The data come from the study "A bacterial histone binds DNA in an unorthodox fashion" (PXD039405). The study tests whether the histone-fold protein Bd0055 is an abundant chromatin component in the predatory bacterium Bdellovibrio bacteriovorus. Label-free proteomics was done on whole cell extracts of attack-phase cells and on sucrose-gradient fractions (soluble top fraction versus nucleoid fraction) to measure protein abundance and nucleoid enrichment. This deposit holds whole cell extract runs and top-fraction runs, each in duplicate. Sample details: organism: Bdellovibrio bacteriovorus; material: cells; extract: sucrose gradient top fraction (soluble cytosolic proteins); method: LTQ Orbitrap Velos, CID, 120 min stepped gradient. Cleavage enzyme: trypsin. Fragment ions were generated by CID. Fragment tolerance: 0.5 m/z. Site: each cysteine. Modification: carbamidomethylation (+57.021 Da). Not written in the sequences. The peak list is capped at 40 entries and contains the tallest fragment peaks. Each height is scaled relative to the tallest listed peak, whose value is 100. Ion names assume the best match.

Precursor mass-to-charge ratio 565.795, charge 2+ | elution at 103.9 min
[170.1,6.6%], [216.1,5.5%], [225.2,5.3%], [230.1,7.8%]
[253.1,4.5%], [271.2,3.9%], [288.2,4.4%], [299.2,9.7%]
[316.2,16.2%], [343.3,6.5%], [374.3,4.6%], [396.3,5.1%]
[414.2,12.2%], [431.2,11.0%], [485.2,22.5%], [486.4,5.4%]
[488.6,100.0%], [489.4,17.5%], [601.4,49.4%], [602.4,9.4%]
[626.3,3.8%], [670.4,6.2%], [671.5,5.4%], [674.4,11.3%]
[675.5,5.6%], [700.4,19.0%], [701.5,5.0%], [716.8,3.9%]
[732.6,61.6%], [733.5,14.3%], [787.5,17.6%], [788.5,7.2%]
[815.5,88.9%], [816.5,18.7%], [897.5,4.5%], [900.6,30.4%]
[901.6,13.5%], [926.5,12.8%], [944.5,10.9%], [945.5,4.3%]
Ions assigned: 374.3 y3 +NIK | 601.4 y5 +LN | 700.4 y6 +V | 815.5 y7 +D | 944.5 y8 +E | 316.2 b2 +WE | 431.2 b3 +D | 926.5 y8-H2O | 626.3 b5-NH3 | 288.2 a2 | 602.4 y5 13C | 701.5 y6 13C | 816.5 y7 13C | 945.5 y8 13C
Rank 1: WEDVLNNIK
Assignment confidence: 0.85
Alternative assignments: WEDVINNIK [0.10]
Leucine and isoleucine cannot be told apart here.
Modified residues: none | Elemental formula: C51H79N13O16 | Matched intensity: 40% | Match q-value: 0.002 | Observed mass: 1129.575 Da